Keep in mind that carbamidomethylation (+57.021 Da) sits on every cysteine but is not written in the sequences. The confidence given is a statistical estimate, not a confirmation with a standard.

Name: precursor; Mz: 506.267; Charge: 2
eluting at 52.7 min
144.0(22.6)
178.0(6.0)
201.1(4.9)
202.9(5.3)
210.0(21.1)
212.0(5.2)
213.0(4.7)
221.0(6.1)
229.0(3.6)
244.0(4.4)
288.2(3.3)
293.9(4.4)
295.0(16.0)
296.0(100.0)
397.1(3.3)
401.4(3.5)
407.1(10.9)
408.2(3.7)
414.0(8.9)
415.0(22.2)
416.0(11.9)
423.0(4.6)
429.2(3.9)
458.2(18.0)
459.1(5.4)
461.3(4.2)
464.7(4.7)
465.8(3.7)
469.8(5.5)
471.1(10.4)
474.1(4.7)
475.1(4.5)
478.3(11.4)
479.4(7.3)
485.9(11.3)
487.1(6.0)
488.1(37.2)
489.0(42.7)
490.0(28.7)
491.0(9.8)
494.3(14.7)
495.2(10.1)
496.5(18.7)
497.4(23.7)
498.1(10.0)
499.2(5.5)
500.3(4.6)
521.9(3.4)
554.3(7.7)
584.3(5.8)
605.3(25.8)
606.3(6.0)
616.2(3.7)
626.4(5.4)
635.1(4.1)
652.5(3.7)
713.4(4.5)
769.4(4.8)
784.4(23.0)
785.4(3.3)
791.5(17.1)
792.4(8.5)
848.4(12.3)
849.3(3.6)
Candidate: YGGEFGLLR (confidence 99%)
Modified residues: none
Theoretical neutral mass: 1010.5185 Da
Fragment assignments: b2-H2O at 202.9; b2 at 221.0; y2 at 288.2; b4 at 407.1; b4 iso1 at 408.2; y4 at 458.2; y4 iso1 at 459.1; prec-H2O²⁺ at 497.4; b5 at 554.3; y5 at 605.3; y5 iso1 at 606.3; y7 at 791.5; y7 iso1 at 792.4; y8 at 848.4; y8 iso1 at 849.3

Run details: Only two runs are present: one labelled as a control and one labelled 'PDSSalt', probably a salt treatment or a different sample type. Protease for the digest: trypsin. These are CID spectra. Fragment tolerance: 0.5 m/z.